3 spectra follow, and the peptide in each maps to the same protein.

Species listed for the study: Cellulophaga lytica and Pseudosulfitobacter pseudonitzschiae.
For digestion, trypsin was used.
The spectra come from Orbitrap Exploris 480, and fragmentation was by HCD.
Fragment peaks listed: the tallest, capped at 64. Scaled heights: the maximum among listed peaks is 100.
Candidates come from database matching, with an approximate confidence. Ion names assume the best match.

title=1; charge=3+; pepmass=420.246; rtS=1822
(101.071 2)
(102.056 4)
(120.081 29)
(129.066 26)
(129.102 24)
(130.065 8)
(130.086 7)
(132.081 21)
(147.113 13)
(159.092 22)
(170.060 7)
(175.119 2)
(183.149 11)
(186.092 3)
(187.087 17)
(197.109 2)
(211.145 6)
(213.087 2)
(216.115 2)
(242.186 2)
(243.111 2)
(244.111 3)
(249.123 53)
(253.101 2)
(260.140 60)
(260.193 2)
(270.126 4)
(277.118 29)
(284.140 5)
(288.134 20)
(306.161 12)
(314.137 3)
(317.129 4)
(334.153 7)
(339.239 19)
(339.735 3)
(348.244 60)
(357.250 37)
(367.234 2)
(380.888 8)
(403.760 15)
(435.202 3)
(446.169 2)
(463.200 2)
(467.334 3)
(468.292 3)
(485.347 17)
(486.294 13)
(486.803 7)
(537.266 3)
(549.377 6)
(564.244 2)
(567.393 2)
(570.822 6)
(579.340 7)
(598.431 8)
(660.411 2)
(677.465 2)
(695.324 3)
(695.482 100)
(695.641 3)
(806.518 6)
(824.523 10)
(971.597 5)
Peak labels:
147.113 y1
357.250 y3
485.347 y4
598.431 y5
695.482 y6
348.244 y6^2+
824.523 y7
971.597 y8
579.340 y9^2+
288.134 b2
435.202 b3
564.244 b4
129.102 y1-H2O
130.086 y1-NH3
242.186 y2-H2O
339.239 y3-H2O
467.334 y4-H2O
339.735 y6-NH3^2+
806.518 y7-H2O
403.760 y7-H2O^2+
570.822 y9-NH3^2+
270.126 b2-H2O
260.140 a2
183.149 int. PI-CO
211.145 int. PI
249.123 int. FE-CO
277.118 int. FE
306.161 int. WF-CO
334.153 int. WF
463.200 int. WFE
549.377 int. PIKPI
102.056 Imm-E
120.081 Imm-F
159.092 Imm-W
First choice: TWFEPIKPIK [99%]

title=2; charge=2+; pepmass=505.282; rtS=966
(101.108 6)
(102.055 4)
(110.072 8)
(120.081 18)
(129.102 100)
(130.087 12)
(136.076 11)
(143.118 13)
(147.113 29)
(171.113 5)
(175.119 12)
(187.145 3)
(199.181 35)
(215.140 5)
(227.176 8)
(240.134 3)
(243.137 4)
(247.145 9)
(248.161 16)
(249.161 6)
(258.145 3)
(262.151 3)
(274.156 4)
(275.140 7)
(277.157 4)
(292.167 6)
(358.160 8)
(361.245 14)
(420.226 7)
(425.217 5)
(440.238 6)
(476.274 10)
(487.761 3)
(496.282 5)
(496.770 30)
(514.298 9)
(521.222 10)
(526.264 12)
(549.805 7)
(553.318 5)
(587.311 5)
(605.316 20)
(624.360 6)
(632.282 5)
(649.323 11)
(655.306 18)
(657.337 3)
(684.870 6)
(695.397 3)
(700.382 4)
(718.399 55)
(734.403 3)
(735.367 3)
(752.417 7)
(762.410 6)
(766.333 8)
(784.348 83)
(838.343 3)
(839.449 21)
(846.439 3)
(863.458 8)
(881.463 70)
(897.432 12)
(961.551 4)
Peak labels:
147.113 y1
248.161 y2
361.245 y3
476.274 y4
605.316 y5
718.399 y6
881.463 y7
292.167 b2
649.323 b5
762.410 b6
863.458 b7
129.102 y1-H2O
130.087 y1-NH3
587.311 y5-H2O
700.382 y6-H2O
274.156 b2-H2O
275.140 b2-NH3
101.108 a1
496.282 prec-H2O^2+
496.770 prec-NH3^2+
187.145 int. LT-CO
215.140 int. LT
243.137 int. IE
249.161 int. YI-CO
277.157 int. YI
358.160 int. IED
521.222 int. YIED
102.055 Imm-E
136.076 Imm-Y
First choice: KYIEDLTK [99%]

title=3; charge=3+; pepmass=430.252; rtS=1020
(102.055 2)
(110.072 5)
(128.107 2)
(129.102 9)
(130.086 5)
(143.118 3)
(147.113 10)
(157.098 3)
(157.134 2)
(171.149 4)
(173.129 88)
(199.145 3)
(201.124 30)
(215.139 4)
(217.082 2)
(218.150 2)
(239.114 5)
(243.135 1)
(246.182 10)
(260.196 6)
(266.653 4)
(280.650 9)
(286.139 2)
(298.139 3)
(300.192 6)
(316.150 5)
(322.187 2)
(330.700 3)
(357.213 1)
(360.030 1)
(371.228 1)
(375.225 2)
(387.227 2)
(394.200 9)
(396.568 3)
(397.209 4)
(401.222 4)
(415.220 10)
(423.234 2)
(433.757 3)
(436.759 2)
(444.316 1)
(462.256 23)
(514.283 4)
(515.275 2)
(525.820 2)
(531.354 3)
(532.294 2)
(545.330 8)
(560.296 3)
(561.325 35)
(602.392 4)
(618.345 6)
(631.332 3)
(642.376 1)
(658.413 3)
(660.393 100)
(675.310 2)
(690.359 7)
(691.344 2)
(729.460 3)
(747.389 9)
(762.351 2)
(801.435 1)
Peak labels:
147.113 y1
260.196 y2
545.330 y5
658.413 y6
729.460 y7
433.757 y8^2+
525.820 y10^2+
396.568 y11^3+
239.114 b2
423.234 b4
560.296 b5
280.650 b5^2+
631.332 b6
801.435 b8
401.222 b8^2+
515.275 b10^2+
129.102 y1-H2O
130.086 y1-NH3
371.228 y3-H2O
102.055 Imm-E
110.072 Imm-H
First choice: THLAHAIGVEIK [99%]
Apparently also in the isolation window: SIVVSEVK (2+, m/z 430.76): b2 201.124, y2 246.182, b3 300.192, y3 375.225, y4 462.256, y5 561.325, y6 660.393

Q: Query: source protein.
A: Chromosomal replication initiator protein DnaA (dnaA, F0REP4, Cellulophaga lytica).

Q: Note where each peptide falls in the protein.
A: TWFEPIKPIK (27-36), THLAHAIGVEIK (187-198), KYIEDLTK (464-471).

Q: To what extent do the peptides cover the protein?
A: Residue count: 30 covered of 474 total (6%).